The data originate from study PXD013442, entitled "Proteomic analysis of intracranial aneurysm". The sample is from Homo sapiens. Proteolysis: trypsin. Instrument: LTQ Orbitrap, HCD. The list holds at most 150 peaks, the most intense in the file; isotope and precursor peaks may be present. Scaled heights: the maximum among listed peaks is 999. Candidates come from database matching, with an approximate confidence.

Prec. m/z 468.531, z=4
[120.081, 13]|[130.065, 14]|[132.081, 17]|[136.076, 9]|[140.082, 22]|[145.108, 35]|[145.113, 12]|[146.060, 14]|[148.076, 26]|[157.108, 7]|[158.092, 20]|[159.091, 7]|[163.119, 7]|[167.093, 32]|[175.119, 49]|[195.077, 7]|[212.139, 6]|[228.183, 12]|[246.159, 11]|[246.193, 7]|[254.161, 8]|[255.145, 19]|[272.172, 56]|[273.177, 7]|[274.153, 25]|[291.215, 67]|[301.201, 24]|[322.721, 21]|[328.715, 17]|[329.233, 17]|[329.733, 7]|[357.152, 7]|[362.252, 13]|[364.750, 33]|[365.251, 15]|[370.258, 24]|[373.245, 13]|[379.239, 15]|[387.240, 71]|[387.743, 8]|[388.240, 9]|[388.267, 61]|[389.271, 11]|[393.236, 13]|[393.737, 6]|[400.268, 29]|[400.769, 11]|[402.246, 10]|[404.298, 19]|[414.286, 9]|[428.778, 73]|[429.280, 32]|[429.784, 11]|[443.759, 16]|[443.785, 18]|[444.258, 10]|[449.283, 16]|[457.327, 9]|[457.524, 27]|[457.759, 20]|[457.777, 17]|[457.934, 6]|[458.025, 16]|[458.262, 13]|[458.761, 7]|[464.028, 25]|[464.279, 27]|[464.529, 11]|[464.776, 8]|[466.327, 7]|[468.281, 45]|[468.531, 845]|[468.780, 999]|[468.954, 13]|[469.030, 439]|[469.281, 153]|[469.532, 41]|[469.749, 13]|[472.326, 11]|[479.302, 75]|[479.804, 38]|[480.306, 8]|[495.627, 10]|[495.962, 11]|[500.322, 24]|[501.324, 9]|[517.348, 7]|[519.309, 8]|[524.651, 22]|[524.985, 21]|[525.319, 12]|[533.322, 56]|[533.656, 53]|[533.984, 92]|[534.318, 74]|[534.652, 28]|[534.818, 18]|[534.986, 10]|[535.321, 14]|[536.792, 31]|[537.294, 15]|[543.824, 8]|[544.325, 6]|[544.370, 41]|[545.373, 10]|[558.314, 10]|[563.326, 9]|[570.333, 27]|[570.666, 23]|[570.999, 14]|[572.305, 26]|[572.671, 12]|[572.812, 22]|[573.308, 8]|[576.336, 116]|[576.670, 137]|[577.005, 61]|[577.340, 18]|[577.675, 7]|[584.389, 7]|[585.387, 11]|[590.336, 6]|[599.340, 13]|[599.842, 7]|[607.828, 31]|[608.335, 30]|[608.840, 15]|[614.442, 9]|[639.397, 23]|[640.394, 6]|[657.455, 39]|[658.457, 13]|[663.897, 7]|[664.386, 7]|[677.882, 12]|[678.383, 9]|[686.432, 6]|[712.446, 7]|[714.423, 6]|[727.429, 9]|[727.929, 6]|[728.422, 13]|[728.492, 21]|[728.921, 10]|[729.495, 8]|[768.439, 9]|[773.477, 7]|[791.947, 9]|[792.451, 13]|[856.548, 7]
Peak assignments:
* 145.108 = tag ion
* 157.108 = y_1-H2O
* 158.092 = y_1-NH3
* 175.119 = y_1
* 246.159 = a_1
* 254.161 = y_2-H2O
* 255.145 = y_2-NH3
* 272.172 = y_2
* 273.177 = y_2 13C
* 274.153 = b_1
* 328.715 = b_4^2
* 329.233 = y_4^2
* 329.733 = y_4^2 13C
* 364.750 = y_5^2
* 365.251 = y_5^2 13C
* 370.258 = int(K(+144.10)P)
* 387.240 = b_2
* 388.240 = b_2 13C
* 393.236 = b_5^2
* 393.737 = b_5^2 13C
* 400.268 = y_6^2
* 400.769 = y_6^2 13C
* 428.778 = y_7^2
* 429.280 = y_7^2 13C
* 429.784 = y_7^2 13C2
* 457.327 = int(ALK(+144.10))
* 457.759 = b_6^2
* 457.934 = y_11^3
* 464.028 = prec-H2O^4
* 464.279 = prec-NH3^4
* 464.529 = prec-NH3^4 13C
* 464.776 = prec-NH3^4 13C2
* 468.531 = prec^4
* 468.780 = prec^4 13C
* 469.030 = prec^4 13C2
* 469.281 = prec^4 13C3
* 472.326 = a_3
* 479.302 = y_8^2
* 479.804 = y_8^2 13C
* 480.306 = y_8^2 13C2
* 495.627 = y_12^3
* 495.962 = y_12^3 13C
* 500.322 = b_3
* 501.324 = b_3 13C
* 533.322 = y_13^3
* 533.656 = y_13^3 13C
* 533.984 = b_12^3
* 534.318 = b_12^3 13C
* 534.652 = b_12^3 13C2
* 534.986 = b_12^3 13C3
* 536.792 = b_8^2
* 537.294 = b_8^2 13C
* 543.824 = y_9^2
* 544.325 = y_9^2 13C
* 544.370 = y_3
* 545.373 = y_3 13C
* 572.305 = b_9^2
* 599.340 = y_10-H2O^2
* 599.842 = y_10-H2O^2 13C
* 607.828 = b_10^2
* 608.335 = b_10^2 13C
* 608.840 = b_10^2 13C2
* 639.397 = b_4-NH3
* 640.394 = b_4-NH3 13C
* 657.455 = y_4
* 658.457 = y_4 13C
* 677.882 = y_11-NH3^2
* 678.383 = y_11-NH3^2 13C
* 728.492 = y_5
* 729.495 = y_5 13C
* 768.439 = b_5-NH3
* 856.548 = y_7
Leading candidate: (+144.10)-ELLREETGAALK(+144.10)PR (confidence 99%)
Formula: C76[13C]6H143N23[15N]2O24 | Explained intensity: 74% | Bond coverage: 13 of 13 | Protein: Collagen alpha-1(XVIII) chain (COL18A1, P39060) | Measured neutral mass: 1870.095 Da | Stretches of unproven order: none